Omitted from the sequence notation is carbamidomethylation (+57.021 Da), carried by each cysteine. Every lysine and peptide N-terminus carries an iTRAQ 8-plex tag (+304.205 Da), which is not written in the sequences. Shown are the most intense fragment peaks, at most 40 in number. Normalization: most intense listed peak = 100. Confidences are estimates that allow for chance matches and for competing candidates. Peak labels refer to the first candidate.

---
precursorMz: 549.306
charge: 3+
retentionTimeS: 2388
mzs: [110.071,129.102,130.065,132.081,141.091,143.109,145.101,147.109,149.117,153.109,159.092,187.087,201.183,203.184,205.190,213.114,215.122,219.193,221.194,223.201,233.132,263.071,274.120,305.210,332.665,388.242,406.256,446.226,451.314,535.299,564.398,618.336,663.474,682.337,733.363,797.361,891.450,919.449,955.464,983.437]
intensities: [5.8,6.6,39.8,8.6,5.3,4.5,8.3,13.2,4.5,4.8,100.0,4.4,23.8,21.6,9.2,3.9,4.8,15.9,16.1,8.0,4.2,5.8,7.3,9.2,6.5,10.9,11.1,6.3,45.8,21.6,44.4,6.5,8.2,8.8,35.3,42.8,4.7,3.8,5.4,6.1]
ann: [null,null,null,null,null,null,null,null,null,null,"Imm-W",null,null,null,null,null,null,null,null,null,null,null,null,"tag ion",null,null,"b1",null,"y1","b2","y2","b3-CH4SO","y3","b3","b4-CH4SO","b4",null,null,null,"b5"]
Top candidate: TEM(+15.99)DWVLK (99%)
PTMs: oxidation on M3
Formula: C60[13C]14H120N16[15N]2O21S
Calculated mass: 1644.9007 Da
Intensity explained: 56%
Measured neutral mass: 1644.896 Da

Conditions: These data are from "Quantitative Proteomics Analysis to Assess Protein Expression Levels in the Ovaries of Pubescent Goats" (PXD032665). The biological material was derived from Capra hircus. The sample: strain: Anhui white goat; material: ovary; itraq mix: prepubertal and pubertal ovaries. Protease for the digest: trypsin. Mass spectrometer: Q Exactive HF.